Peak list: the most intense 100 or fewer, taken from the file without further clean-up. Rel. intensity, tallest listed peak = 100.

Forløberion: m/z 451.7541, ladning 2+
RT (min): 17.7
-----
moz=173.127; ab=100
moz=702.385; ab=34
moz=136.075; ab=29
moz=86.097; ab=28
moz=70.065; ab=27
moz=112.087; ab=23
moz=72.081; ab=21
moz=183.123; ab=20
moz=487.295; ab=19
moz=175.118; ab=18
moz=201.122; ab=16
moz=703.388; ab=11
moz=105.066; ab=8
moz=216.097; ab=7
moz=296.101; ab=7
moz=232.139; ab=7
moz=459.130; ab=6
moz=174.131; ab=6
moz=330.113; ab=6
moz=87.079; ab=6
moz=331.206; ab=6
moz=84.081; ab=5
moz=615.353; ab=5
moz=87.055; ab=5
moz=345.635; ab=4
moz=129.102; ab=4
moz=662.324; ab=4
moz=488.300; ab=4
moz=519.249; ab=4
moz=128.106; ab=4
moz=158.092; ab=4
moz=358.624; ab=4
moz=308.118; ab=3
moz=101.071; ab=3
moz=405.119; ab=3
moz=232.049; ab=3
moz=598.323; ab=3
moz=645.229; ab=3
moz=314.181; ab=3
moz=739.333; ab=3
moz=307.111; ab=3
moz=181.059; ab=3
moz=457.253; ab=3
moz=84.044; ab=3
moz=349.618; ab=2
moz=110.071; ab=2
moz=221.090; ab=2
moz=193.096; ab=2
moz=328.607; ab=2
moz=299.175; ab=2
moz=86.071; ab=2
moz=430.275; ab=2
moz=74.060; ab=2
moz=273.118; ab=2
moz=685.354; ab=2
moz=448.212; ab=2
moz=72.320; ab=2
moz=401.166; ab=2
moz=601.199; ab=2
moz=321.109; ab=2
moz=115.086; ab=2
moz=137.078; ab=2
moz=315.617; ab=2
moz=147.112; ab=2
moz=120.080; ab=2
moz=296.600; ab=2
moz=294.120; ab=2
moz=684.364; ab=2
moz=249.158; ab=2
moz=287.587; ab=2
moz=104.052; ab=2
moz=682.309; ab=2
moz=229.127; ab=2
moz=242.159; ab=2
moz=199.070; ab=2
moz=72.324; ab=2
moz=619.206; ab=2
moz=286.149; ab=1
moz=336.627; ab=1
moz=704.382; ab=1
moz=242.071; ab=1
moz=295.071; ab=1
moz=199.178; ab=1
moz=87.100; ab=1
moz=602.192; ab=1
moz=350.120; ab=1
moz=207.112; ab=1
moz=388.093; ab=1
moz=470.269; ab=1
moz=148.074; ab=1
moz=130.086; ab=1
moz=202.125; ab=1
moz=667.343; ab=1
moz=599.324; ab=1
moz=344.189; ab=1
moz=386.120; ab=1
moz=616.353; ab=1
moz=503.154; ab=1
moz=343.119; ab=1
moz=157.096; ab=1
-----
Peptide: SISQGVGVR (99%)
Chemical formula: C37H67N13O13
Matched intensity: 57%
Backbone bonds with an ion: 6 of 8
From protein: Putative peptidase (tldD, A0A0K2GAC9)
Organism: Nitrospira moscoviensis
Measured neutral mass: 901.494 Da
Order taken from the database: S1-I2, G7-V8
What each peak is: a2 at 173.127, y7 at 702.385, imm L/I at 86.097, imm R-NH3 at 112.087, imm V at 72.081, y5 at 487.295, y1 at 175.118, b2 at 201.122, y7 iso1 at 703.388, int SQ at 216.097, a2 iso1 at 174.131, y3 at 331.206, y6 at 615.353, int GV-CO at 129.102, y5 iso1 at 488.300, y1-NH3 at 158.092, imm Q at 101.071, y6-NH3 at 598.323, y3-NH3 at 314.181, imm Q-NH3 at 84.044, y4 at 430.275, int SQG at 273.118, y7-NH3 at 685.354, imm L/I iso1 at 87.100, y5-NH3 at 470.269, b2 iso1 at 202.125, y6-NH3 iso1 at 599.324, y6 iso1 at 616.353, int GV at 157.096
Further peaks fit a co-eluting peptide: YGYATDGR, 2+, precursor 451.70. Ions: b2 at 221.090, y2 at 232.139, y4 at 448.212, y5 at 519.249, y6 at 682.309, y7 at 739.333

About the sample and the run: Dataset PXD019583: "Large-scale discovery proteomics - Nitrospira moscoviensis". The analysed material came from Nitrospira moscoviensis. Experimental condition: run type: fraction series; strain: M-1; genome: NZ_CP011801.1; material: cells; medium: NOB mineral salts medium with nitrite; setting: membrane bioreactor, steady state; extract: soluble protein fraction, high pH reversed-phase fractionated; fraction: high pH fraction 2. Enzymatic digestion was performed using trypsin. The instrument was Q Exactive.